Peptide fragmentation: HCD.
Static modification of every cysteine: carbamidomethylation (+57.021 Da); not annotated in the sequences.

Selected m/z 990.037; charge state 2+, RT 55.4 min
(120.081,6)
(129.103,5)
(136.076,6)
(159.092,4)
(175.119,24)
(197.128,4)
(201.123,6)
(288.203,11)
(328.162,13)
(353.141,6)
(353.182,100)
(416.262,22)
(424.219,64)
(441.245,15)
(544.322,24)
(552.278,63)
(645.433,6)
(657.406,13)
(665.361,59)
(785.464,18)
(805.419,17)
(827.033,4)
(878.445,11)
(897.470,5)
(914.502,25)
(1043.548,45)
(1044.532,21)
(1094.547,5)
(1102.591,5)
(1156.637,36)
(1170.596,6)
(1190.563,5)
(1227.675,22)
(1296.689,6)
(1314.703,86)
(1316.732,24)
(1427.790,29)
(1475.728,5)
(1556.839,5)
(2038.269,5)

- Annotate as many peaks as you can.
  y1 +R 175.119; y2 +I 288.203; y3 +Q 416.262; y4 +Q 544.322; y5 +L 657.406; y6 +Q 785.464; y7 +E 914.502; y8 +E 1043.548; y9 +L 1156.637; y10 +A 1227.675; y11 +S 1314.703; y12 +I 1427.790; b3 +(pyro)-QIQ 353.182; b4 +A 424.219; b5 +Q 552.278; b6 +I 665.361; y11-H2O 1296.689; b8-H2O 805.419; a2 197.128; int(IS) 201.123; int(QAQ) 328.162; int(IQAQ) 441.245

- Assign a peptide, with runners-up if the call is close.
    (pyro)-QIQAQISALEEQLQQIR, high

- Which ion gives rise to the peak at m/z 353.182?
  The peak at m/z 353.182 belongs to b3, i.e. the first 3 residues (QIQ), charge 1+.

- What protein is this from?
  Keratin, type I cytoskeletal 10 (KRT10, P13645), residues 406 to 422.

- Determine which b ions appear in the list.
  b3, b4, b5 and b6.

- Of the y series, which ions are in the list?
  y1, y2, y3, y4, y5, y6, y7, y8, y9, y10, y11 and y12.